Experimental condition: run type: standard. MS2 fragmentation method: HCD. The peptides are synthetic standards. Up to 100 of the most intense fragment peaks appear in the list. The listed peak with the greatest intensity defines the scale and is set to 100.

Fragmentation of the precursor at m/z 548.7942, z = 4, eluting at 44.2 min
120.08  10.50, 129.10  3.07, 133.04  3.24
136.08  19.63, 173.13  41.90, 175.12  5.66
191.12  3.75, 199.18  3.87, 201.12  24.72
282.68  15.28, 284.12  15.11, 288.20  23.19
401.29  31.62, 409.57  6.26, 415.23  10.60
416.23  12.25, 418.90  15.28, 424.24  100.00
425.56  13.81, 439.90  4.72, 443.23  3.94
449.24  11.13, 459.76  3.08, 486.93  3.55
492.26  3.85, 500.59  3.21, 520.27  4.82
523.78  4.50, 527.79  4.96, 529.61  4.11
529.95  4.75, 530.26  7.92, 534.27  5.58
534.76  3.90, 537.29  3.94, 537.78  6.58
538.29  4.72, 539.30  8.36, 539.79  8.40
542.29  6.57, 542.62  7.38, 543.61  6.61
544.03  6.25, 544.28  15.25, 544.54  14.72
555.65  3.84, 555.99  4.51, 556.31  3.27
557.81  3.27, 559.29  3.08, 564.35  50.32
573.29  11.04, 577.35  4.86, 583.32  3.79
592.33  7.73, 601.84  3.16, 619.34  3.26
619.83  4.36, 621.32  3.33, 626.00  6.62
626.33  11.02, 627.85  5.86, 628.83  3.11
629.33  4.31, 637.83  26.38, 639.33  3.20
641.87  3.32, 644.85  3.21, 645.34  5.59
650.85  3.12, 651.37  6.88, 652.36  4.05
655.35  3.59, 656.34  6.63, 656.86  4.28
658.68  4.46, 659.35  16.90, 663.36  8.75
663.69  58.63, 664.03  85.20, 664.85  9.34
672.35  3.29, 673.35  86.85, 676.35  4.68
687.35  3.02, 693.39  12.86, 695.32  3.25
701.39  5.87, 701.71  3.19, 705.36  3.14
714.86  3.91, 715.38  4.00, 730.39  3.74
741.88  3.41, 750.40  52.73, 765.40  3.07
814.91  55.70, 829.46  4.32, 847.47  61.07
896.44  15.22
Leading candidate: SLSLHIKTSFC[Carbamidomethyl]APGEYLLR [secure, 99%]
Modifications: carbamidomethylation on C11
Chemical formula: C99H158N26O28S
Theoretical neutral mass: 2191.1460 Da
Mass error: +0.8 ppm
Matched intensity: 54%
Cleavages seen: 10 of 18
Measured neutral mass: 2191.148 Da
Stretches of unproven order: S1-L2, S3-H5, I6-F10, P13-G14
Peak annotations:
  120.08 F immonium
  133.04 C(cam) immonium
  136.08 Y immonium
  173.13 a2
  175.12 y1
  201.12 b2
  282.68 y4²⁺
  284.12 internal-PGE
  288.20 y2
  401.29 y3
  415.23 y7-H2O²⁺
  424.24 y7²⁺
  425.56 b11³⁺
  449.24 b12³⁺
  459.76 y8²⁺
  500.59 b14³⁺
  538.29 b5
  543.61 b15³⁺
  544.54 prec-NH3⁴⁺
  557.81 b10²⁺
  564.35 y4
  637.83 b11²⁺
  673.35 b12²⁺
  693.39 y5
  741.88 b14-NH3²⁺
  814.91 b15²⁺
  829.46 y7-H2O
  847.47 y7
  896.44 b16²⁺